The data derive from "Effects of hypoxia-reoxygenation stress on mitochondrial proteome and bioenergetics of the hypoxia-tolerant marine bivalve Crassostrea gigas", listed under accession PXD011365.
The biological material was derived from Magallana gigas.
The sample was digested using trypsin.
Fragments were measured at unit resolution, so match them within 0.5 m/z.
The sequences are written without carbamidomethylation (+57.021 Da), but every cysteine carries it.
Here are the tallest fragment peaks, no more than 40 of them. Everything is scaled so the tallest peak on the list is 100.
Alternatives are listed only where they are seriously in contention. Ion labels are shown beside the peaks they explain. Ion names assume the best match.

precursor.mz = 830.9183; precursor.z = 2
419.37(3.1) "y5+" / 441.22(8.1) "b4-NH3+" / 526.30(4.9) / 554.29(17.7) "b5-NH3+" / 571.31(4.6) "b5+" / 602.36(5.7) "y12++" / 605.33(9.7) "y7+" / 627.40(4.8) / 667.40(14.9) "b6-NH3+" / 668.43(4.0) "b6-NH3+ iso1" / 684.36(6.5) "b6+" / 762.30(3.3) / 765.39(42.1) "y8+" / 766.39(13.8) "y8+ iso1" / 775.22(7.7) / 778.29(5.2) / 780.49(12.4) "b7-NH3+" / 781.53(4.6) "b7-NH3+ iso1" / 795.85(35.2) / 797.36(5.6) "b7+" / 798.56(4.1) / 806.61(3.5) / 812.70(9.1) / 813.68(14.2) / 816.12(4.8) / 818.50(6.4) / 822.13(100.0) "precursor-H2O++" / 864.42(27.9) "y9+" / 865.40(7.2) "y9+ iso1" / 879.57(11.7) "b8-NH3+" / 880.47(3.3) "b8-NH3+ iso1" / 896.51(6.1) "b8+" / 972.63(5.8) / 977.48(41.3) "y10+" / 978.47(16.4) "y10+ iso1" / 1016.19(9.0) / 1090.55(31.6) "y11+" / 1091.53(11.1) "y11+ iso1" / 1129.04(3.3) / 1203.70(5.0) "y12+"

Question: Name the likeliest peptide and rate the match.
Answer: {"QSNQIILVCGESGAGK": "firm, 99%"}

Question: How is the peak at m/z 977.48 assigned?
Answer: The ion at m/z 977.48 is y10+, corresponding to the last 10 residues (LVCGESGAGK), charge 1+.